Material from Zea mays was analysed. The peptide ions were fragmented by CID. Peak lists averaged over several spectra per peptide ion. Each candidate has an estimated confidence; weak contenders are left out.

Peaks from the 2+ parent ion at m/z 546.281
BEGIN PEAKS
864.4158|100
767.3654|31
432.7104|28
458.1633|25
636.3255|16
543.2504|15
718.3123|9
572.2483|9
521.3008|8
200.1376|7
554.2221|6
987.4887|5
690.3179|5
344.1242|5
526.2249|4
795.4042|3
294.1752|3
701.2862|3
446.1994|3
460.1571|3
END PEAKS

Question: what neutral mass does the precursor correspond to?
Result 1090.547 Da; calc: (m/z − 1.00728) × 2.

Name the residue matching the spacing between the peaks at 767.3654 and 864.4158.
Peak-to-peak difference 97.0504; matches proline (P), residue mass 97.0528.

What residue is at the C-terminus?
It is lysine (K).

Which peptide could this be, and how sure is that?
NLPMDNIFK
Posterior probability: 99%

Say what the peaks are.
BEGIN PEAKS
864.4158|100 [y7]
767.3654|31 [y6]
432.7104|28 [y7(2+)]
458.1633|25 [internal PMDN]
636.3255|16 [y5]
543.2504|15 [unassigned]
718.3123|9 [internal PMDNIF]
572.2483|9 [unassigned]
521.3008|8 [y4]
200.1376|7 [a2]
554.2221|6 [b5-17]
987.4887|5 [unassigned]
690.3179|5 [unassigned]
344.1242|5 [internal PMD]
526.2249|4 [unassigned]
795.4042|3 [unassigned]
294.1752|3 [y2]
701.2862|3 [unassigned]
446.1994|3 [unassigned]
460.1571|3 [unassigned]
END PEAKS

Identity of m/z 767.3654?
The ion at m/z 767.3654 is y6, corresponding to the last 6 residues (MDNIFK), charge 1+.

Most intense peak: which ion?
m/z 864.4158 represents y7, namely the last 7 residues (PMDNIFK), charge 1+.